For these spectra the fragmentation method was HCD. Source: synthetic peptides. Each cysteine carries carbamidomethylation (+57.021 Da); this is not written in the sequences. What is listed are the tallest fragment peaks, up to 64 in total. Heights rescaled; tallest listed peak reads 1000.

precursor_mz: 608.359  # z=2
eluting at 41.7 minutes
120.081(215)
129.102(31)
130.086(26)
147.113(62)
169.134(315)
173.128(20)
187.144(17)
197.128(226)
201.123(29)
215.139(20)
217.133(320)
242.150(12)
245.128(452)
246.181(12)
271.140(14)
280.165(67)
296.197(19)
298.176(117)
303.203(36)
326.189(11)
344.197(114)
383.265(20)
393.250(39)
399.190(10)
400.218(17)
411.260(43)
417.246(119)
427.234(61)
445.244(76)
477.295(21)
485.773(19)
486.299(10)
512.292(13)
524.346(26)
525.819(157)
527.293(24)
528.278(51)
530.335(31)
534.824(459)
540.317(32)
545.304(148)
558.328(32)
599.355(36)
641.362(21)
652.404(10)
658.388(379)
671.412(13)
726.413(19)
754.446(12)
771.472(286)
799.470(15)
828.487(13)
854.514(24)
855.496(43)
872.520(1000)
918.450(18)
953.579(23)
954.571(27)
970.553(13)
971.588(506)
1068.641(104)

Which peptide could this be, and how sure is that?
FPVTILQNGVK
Confidence: 99%

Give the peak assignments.
y8 = 872.52; y9 = 971.59; y10^2 = 534.82; b2 = 245.13; y6 = 658.39; a2 = 217.13; internal PV-CO = 169.13; y7 = 771.47; internal PV = 197.13; immonium F = 120.08; y10-H2O^2 = 525.82; y5 = 545.30; y4 = 417.25; internal PVT = 298.18; b3 = 344.20; y10 = 1068.64; b4 = 445.24; internal PVT-H2O = 280.17; y1 = 147.11; b4-H2O = 427.23; y5-NH3 = 528.28; internal PVTI = 411.26; y8-NH3 = 855.50; parent-H2O^2 = 599.36; y3 = 303.20; b5 = 558.33; b5-H2O = 540.32; y1-H2O = 129.10; a5 = 530.34; internal VT = 201.12; y1-NH3 = 130.09; internal PVTIL = 524.35; y8-H2O = 854.51; y9-H2O = 953.58; y9-H2O^2 = 477.30; y6-NH3 = 641.36; internal TI = 215.14; internal VT-CO = 173.13; y4-NH3 = 400.22; internal TI-CO = 187.14; b7 = 799.47; internal NGV = 271.14; b6 = 671.41; y2 = 246.18; y7-NH3 = 754.45; internal LQ = 242.15; b3-H2O = 326.19; internal PVTILQ = 652.40; y9^2 = 486.30

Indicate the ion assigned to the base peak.
The peak at m/z 872.520 comes from y8, that is, the last 8 residues (TILQNGVK), charge 1+.

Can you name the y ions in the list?
y1, y2, y3, y4, y5, y6, y7, y8, y9 and y10.

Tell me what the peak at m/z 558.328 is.
m/z: 558.328 | Ion: b5 | Description: the first 5 residues (FPVTI), charge 1+